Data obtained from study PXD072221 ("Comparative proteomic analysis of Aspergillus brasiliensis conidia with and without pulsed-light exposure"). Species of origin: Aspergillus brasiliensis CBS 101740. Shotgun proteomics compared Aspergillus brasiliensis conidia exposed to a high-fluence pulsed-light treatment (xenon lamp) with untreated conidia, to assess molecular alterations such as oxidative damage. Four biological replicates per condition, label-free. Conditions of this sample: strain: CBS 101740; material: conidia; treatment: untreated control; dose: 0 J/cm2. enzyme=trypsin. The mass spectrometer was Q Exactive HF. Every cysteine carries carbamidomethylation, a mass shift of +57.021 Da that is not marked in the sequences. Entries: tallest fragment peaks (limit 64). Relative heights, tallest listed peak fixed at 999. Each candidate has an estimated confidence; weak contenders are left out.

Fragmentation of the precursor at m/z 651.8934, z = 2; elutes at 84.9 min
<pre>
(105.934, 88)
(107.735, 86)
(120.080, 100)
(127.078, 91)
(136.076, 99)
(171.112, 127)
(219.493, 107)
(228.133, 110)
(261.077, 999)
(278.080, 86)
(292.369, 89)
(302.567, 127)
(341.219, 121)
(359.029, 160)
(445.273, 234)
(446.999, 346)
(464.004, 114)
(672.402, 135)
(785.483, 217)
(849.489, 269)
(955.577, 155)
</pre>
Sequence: IGLGILTM[+15.9949]LLSR (prob. 0.90)
Mods: oxidation on M8
Chemical formula: C58H107N15O16S
Mass error: -1.4 ppm
Backbone bonds with an ion: 3 of 11
From protein: mRNA decay factor PAT1 domain-containing protein (ASPBRDRAFT_190467, A0A1L9V007)
Protein positions: 718-729
Taxon: Aspergillus brasiliensis
Fragment ions: 849.489 (y(7)+); 171.112 (b(2)+); 341.219 (b(4)+); 672.402 (y(6)-CH4SO+); 785.483 (y(7)-CH4SO+)